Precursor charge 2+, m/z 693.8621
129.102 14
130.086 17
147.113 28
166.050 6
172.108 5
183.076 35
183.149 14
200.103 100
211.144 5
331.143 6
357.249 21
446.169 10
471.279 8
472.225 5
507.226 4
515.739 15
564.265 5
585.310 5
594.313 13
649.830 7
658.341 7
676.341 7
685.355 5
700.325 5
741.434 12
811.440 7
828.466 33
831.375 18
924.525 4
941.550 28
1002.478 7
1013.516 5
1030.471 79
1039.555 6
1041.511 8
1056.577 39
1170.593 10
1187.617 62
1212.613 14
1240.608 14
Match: AQMDLSGRGNPIK
Confidence: confident, 99%
Other candidates: nothing close
Modified residues: none; Mass error: +0.8 ppm; Bonds covered: 9 of 12; Organism: Homo sapiens; Observed mass: 1385.710 Da
Labelled peaks:
  147.113 y1
  357.249 y3
  741.434 y7
  828.466 y8
  941.550 y9
  471.279 y9^2+
  1056.577 y10
  1187.617 y11
  594.313 y11^2+
  658.341 y12^2+
  200.103 b2
  331.143 b3
  446.169 b4
  1030.471 b10
  515.739 b10^2+
  564.265 b11^2+
  1240.608 b12
  129.102 y1-H2O
  130.086 y1-NH3
  811.440 y8-NH3
  924.525 y9-NH3
  1039.555 y10-NH3
  1170.593 y11-NH3
  585.310 y11-H2O^2+
  649.830 y12-NH3^2+
  183.076 b2-NH3
  507.226 b10-NH3^2+
  172.108 a2
  1002.478 a10
  1212.613 a12
  183.149 PI-CO internal
  211.144 PI internal

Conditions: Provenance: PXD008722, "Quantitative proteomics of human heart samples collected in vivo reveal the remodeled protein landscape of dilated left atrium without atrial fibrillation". Sample: Homo sapiens. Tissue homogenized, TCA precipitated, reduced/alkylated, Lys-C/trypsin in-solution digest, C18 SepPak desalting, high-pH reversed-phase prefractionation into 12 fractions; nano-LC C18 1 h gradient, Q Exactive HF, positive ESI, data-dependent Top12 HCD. Conditions of this sample: material: right atrium biopsy; clinical group: mitral valve regurgitation; fraction: 11. The digesting enzyme was trypsin. Spectra were acquired by HCD fragmentation.